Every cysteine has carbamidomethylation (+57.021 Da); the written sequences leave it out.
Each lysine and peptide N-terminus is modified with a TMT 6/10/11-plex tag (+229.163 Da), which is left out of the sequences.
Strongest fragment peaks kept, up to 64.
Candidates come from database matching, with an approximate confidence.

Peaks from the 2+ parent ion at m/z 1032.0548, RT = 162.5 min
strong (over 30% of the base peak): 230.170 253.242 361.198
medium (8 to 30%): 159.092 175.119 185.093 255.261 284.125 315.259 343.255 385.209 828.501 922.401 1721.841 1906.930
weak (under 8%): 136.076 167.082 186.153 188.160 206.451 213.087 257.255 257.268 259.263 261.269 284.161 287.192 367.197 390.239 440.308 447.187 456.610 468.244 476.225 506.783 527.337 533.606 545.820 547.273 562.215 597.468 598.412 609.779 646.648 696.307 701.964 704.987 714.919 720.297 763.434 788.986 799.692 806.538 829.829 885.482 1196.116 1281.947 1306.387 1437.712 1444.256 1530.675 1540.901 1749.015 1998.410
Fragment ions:
175.119 y1
361.198 y2
476.225 y3
696.307 y5
922.401 y7
1437.712 y12
343.255 b1
440.308 b2
527.337 b3
828.501 b6
315.259 a1
284.125 int(PEG)
284.161 int(PSV)
385.209 int(PSVT)
447.187 int(PEGY)
562.215 int(PEGYD)
136.076 imm. Y
159.092 imm. W
230.170 tag ion
Peptide: LPSVTTISIPEGYDWR (0.99)
Error: +0.6 ppm; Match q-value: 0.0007; Source protein: Alanine--glyoxylate aminotransferase (A0A3Q2FHK7); Observed mass: 2062.095 Da; Residues whose order the peaks leave open: I7-I9, P10-E11, G12-Y13

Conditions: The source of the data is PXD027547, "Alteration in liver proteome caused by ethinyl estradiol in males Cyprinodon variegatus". The sample was obtained from Cyprinodon variegatus. Proteolysis was carried out with trypsin. Instrument: LTQ Orbitrap Elite.